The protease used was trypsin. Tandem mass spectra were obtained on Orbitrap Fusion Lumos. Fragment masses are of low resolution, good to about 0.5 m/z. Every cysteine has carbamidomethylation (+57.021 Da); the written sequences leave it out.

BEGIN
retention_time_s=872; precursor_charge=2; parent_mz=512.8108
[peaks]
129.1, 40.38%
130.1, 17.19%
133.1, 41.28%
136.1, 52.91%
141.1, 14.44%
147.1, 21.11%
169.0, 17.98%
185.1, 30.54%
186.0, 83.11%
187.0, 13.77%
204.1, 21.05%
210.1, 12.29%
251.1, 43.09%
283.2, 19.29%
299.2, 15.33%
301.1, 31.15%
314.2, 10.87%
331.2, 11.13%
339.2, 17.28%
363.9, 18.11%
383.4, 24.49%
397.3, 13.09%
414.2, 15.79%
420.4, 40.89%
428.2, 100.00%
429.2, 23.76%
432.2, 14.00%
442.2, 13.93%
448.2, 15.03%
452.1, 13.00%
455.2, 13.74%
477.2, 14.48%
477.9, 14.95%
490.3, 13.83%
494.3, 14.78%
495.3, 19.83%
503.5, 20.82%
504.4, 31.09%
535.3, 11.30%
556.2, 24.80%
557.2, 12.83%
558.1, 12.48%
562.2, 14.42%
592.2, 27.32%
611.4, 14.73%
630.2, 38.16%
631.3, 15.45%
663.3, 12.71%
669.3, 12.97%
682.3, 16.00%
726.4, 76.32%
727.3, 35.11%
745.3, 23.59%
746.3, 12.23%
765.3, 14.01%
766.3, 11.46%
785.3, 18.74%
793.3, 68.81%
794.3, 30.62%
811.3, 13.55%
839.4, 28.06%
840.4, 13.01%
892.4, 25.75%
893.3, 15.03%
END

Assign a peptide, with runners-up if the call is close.
  ANLGLKPPSK	99%

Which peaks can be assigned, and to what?
y1-H2O+ 129.1 | y1+ 147.1 | b2-NH3+ 169.0 | b2+ 186.0 | b3+ or b6++ 299.2 | y3+ 331.2 | b4-NH3+ 339.2 | y7++ 363.9 | y8++ 420.4 | y4+ 428.2 | y4+ iso1 429.2 | b5-NH3+ 452.1 | y9++ 477.2 | y5+ 556.2 | y6+ 669.3 | y7+ 726.4 | y7+ iso1 727.3 | y8+ 839.4 | y8+ iso1 840.4

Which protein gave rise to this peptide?
Exostosin-1 (EXT1, Q16394), residues 470 to 479.

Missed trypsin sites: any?
No missed sites.

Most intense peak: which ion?
m/z 428.2 represents y4+, namely the last 4 residues (PPSK), charge 1+.